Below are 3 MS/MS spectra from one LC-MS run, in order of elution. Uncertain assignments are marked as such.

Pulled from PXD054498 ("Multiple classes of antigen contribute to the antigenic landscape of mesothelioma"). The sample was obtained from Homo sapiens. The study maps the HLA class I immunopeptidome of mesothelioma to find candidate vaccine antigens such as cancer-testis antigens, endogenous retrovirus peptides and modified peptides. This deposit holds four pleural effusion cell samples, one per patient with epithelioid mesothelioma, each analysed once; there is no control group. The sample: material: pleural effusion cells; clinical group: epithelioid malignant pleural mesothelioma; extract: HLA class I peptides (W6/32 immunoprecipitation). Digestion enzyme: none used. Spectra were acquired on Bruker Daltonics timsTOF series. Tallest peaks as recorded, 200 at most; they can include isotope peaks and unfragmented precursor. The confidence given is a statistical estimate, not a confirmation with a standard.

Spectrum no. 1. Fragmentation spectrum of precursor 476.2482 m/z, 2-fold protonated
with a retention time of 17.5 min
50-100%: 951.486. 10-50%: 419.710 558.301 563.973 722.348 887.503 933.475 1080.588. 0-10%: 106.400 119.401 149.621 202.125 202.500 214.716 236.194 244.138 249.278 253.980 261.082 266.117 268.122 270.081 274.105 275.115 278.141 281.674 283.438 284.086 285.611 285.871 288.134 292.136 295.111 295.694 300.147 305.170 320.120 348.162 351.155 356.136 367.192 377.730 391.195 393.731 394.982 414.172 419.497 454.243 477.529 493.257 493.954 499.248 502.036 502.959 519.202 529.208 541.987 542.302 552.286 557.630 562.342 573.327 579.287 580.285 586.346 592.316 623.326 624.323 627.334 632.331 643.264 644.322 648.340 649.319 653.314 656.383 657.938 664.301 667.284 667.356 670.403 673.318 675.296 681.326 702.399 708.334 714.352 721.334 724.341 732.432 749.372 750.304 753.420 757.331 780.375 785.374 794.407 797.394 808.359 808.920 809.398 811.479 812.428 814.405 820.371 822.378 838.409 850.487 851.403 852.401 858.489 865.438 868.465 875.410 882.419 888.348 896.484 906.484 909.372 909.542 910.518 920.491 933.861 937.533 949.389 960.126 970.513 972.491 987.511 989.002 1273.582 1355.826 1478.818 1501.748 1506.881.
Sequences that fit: not identified

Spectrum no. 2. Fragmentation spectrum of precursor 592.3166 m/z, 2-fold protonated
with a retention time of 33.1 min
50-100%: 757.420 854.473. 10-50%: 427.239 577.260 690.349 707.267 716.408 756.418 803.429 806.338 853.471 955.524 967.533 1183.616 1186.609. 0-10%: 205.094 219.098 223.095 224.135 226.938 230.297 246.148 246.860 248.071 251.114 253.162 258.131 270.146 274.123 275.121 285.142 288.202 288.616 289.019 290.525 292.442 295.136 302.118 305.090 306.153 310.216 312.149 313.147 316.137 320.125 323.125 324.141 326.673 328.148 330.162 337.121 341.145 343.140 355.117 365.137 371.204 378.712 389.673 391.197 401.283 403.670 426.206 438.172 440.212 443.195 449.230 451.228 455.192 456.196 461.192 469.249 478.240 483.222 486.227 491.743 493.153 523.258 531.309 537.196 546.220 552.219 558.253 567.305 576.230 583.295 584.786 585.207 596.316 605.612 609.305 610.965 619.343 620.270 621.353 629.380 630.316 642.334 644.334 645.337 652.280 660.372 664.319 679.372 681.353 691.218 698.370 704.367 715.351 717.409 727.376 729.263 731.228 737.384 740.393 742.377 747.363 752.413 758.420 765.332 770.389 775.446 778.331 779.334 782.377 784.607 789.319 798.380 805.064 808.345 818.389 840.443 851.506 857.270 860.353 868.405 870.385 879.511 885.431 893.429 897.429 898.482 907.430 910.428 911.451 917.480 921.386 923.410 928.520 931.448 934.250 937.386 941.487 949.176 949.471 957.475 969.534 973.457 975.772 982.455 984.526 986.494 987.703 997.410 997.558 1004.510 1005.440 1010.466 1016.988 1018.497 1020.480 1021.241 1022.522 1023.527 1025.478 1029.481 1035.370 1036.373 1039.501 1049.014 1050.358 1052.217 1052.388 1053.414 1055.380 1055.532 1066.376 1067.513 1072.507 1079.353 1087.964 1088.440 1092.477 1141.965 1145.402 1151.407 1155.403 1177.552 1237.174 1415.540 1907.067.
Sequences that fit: no confident match

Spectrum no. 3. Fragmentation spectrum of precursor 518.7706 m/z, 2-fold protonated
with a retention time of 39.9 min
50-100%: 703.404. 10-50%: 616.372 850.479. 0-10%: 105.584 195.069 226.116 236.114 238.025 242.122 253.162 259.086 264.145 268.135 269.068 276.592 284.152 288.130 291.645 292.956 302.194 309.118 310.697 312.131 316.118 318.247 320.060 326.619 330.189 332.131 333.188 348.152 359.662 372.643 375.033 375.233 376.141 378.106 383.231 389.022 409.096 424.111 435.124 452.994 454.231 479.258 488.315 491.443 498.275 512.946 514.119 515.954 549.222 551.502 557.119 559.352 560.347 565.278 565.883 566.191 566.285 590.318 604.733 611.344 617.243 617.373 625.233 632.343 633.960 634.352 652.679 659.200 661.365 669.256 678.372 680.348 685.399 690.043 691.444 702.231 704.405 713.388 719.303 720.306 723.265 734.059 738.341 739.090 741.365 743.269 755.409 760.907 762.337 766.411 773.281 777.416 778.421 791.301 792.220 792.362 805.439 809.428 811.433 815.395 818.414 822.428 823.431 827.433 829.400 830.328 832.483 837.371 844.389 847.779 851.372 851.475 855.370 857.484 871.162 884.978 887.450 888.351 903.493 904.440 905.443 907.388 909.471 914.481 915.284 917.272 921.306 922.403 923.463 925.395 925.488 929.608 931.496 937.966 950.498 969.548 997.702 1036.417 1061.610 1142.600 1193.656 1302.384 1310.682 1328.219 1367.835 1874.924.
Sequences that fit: {"DAFSGALRSL": 0.99}
Elemental formula: C45H73N13O15 | Taxon: Homo sapiens
Ions assigned: 375.233 y3 | 488.315 y4 | 549.222 b6 | 559.352 y5 | 560.347 y5 isotope | 616.372 y6 | 617.373 y6 isotope | 685.399 y7-H2O | 703.404 y7 | 704.405 y7 isotope | 818.414 b8 | 850.479 y8 | 851.475 y8 isotope | 903.493 y9-H2O